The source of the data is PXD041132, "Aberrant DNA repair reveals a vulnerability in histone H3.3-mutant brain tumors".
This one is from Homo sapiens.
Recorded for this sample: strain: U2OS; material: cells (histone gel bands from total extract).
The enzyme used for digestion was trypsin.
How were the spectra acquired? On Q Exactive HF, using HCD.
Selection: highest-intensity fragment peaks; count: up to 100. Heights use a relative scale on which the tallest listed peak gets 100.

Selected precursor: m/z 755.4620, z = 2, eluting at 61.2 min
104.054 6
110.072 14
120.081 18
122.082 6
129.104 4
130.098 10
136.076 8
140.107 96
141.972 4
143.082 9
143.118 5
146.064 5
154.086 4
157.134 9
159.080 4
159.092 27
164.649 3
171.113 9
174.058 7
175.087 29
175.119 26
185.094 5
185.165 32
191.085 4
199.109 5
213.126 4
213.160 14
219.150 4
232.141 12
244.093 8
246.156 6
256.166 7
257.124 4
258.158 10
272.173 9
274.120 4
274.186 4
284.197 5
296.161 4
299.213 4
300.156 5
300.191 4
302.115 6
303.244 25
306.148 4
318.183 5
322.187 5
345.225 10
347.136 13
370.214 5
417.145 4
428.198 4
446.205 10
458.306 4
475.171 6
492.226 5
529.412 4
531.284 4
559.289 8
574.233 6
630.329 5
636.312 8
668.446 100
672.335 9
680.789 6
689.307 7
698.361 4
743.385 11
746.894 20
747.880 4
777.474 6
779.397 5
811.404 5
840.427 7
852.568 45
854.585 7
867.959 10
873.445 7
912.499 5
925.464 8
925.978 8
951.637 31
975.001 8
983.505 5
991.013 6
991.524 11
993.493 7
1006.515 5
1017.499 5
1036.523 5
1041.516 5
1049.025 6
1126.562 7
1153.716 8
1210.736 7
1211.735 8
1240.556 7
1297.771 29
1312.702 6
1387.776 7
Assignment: LVSGWVK(lac)PIIIGR
Confidence: favoured
Assignments: 159.09 (Imm-W), 175.12 (y1+), 185.17 (a2+), 213.16 (b2+), 232.14 (y2+), 284.20 (internal IIG), 300.19 (b3+), 345.23 (y3+), 458.31 (y4+), 668.45 (y6+), 1153.72 (y9+), 1210.74 (y10+), 1211.74 (y10+ isotope), 1297.77 (y11+)